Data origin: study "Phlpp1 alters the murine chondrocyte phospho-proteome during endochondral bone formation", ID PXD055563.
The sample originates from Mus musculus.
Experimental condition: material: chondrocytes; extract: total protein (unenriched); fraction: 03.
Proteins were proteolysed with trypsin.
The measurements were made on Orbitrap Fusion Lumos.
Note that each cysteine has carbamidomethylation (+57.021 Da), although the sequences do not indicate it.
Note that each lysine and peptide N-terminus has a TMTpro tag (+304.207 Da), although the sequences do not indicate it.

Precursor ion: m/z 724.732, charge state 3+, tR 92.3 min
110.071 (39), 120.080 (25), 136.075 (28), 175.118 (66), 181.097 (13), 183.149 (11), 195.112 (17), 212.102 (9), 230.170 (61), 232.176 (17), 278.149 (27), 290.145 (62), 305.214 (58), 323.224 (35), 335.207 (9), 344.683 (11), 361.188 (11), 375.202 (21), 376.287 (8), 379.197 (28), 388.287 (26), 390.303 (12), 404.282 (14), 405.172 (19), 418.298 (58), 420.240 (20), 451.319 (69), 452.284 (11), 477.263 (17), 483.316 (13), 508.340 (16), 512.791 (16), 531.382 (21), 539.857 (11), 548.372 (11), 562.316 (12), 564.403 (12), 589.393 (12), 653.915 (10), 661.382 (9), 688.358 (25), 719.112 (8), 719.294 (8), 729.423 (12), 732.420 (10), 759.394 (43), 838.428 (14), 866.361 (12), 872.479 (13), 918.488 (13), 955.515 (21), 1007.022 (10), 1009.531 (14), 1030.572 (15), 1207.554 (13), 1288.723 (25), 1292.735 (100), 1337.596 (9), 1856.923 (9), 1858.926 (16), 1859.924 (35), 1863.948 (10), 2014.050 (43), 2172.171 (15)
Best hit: VKELVEFAQDDDR
Reliability: confident
Runners-up: none in contention
Elemental formula: C83[13C]14H156N20[15N]4O31
Theoretical neutral mass: 2171.1719 Da
Share of listed intensity explained: 24%
Cleavages seen: 9 of 12
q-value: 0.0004
Neutral mass: 2171.174 Da
Peak annotations:
mz,ion
175.12,y1
290.15,y2
305.21,intact tag
120.08,imm(F)
405.17,y3
2172.17,precursor
404.28,b1
1207.55,y10
483.32,b3(2+)
589.39,b5(2+)
866.36,y7
539.86,b4(2+)
653.92,b6(2+)
719.29,y6
376.29,a1